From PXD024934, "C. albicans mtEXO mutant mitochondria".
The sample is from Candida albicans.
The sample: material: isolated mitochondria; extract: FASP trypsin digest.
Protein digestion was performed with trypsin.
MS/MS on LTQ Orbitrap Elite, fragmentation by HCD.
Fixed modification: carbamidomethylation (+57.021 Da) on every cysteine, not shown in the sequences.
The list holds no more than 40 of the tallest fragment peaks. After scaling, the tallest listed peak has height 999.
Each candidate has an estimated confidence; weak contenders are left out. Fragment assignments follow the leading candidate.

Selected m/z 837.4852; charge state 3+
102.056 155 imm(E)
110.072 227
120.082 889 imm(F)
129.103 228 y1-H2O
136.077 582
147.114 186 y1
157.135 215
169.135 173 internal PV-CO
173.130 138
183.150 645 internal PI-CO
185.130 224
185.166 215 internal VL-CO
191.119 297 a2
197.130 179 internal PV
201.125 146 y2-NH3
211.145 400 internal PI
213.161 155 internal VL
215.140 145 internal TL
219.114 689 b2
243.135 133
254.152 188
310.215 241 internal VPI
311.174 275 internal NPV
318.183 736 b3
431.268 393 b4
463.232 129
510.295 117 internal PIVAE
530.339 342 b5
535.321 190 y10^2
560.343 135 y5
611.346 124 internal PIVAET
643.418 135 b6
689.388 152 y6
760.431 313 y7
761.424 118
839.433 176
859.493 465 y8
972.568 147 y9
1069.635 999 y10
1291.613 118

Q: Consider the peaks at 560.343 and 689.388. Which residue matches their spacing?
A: The interval measures 129.045 and matches glutamate (E), residue mass 129.043.

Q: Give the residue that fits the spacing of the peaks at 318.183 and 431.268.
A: Subtraction gives 113.085, which matches the residue mass of leucine or isoleucine (L/I) (113.084).

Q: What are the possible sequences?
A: AFVLVISNPVNSTVPIVAETLQAK (prob. 0.99)

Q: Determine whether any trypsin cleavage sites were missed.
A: No missed sites.